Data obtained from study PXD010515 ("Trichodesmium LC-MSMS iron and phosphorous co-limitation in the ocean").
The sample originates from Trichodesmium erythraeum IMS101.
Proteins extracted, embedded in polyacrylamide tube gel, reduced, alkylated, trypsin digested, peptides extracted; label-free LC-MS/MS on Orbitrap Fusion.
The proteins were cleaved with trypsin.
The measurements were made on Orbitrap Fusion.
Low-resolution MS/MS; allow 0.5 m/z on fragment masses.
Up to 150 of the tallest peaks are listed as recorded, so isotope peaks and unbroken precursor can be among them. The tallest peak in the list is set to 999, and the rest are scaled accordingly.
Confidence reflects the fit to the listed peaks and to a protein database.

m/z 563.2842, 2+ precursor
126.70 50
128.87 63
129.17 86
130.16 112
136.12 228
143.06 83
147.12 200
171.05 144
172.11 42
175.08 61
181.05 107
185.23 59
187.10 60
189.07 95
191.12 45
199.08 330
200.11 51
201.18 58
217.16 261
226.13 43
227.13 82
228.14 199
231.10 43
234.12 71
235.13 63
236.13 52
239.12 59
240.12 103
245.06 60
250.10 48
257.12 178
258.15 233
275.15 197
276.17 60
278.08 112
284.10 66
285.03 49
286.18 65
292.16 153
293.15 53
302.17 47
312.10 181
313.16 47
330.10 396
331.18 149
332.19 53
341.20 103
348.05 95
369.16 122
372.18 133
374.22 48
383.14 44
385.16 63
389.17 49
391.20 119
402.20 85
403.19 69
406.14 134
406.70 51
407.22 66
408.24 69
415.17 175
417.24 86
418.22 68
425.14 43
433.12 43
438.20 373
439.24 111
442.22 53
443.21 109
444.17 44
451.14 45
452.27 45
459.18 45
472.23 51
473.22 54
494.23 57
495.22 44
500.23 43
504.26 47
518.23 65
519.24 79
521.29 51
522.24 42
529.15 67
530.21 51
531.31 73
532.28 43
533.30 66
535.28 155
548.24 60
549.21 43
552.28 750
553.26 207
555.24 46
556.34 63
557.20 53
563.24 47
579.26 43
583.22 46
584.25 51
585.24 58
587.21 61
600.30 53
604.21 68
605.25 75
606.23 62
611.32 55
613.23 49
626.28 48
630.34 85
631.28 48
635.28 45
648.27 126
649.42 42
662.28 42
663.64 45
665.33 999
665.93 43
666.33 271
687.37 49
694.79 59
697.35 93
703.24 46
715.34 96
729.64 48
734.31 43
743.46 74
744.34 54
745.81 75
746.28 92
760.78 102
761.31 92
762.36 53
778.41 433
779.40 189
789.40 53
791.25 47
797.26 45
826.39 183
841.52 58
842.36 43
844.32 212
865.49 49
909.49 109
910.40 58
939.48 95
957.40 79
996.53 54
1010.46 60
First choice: ESMIINYQK
Chance of being right: 99%
Molecular formula: C49H80N12O16S
Precursor mass error: +0.2 ppm
Intensity explained: 39%
Bonds covered: 8 of 8
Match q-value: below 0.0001
Source protein: Uncharacterized protein (Tery_3109, Q10ZT2)
Location: 50-58
Taxon: Trichodesmium erythraeum
Precursor neutral mass: 1124.554 Da
Fragment matches:
136.12 imm. Y
147.12 y1
189.07 a2
199.08 b2-H2O
217.16 b2
257.12 y2-H2O
258.15 y2-NH3
275.15 y2
330.10 b3-H2O
348.05 b3
438.20 y3
439.24 y3 isotope
443.21 b4-H2O
444.17 b4-H2O isotope
535.28 y4-NH3
552.28 y4
553.26 y4 isotope
556.34 b5-H2O
665.33 y5
778.41 y6
779.40 y6 isotope
909.49 y7
910.40 y7 isotope
996.53 y8